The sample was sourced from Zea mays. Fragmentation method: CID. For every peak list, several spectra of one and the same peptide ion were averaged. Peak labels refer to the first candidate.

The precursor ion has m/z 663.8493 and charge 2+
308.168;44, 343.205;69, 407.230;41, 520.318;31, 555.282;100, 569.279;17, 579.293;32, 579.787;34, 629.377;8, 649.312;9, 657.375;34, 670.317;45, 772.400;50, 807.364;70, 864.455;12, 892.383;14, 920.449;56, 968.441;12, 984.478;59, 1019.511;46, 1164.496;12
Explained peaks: 343.21 y3, 555.28 y5, 807.36 y7, 920.45 y8, 1019.51 y9, 308.17 b3, 520.32 b5, 657.38 b6, 772.40 b7, 984.48 b9, 629.38 a6
Putative IDs:
#1 AVHVLHDPDPAR 0.99
Mods: none
Chemical formula: C58H91N19O17
Calculated mass: 1325.6840 Da
Explained intensity: 72%
Bond coverage: 6 of 11
Stretches of unproven order: A1-H3, P8-D9, P10-R12